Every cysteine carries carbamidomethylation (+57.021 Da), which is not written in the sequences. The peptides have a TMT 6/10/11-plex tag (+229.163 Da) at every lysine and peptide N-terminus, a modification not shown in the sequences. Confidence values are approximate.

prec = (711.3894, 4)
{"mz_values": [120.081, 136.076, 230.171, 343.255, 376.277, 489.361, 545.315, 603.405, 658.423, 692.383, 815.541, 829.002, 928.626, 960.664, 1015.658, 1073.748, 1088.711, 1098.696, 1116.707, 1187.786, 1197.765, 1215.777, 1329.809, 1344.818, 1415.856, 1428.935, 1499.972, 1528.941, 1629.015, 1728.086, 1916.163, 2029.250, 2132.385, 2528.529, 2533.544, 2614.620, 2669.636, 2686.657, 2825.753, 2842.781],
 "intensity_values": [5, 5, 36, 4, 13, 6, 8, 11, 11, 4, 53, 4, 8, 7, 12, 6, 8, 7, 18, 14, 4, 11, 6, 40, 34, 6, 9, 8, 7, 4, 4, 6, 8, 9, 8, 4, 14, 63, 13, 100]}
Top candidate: TVDFTQDSNYLLTGGQDKLLR
Estimated confidence: 0.60
Precursor neutral mass: 2841.528 Da
Peaks accounted for:
* 120.081 = F immonium
* 136.076 = Y immonium
* 230.171 = cleaved tag
* 545.315 = b3
* 692.383 = b4
* 1329.809 = y10

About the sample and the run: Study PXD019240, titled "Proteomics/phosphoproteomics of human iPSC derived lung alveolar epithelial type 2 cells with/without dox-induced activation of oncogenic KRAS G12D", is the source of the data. Sample origin: Homo sapiens. Experimental condition: strain: iPSC line with NKX2-1 GFP and SFTPC tdTomato reporters; material: iPSC-derived alveolar epithelial type 2 cells; genotype: doxycycline-inducible KRAS G12D in AAVS1; extract: whole proteome; tmt mix: doxycycline vs vehicle. The enzyme used for digestion was trypsin. Analysis was carried out on Q Exactive HF-X. Fragment m/z values are singly charged equivalents where a charge could be assigned, and as recorded otherwise.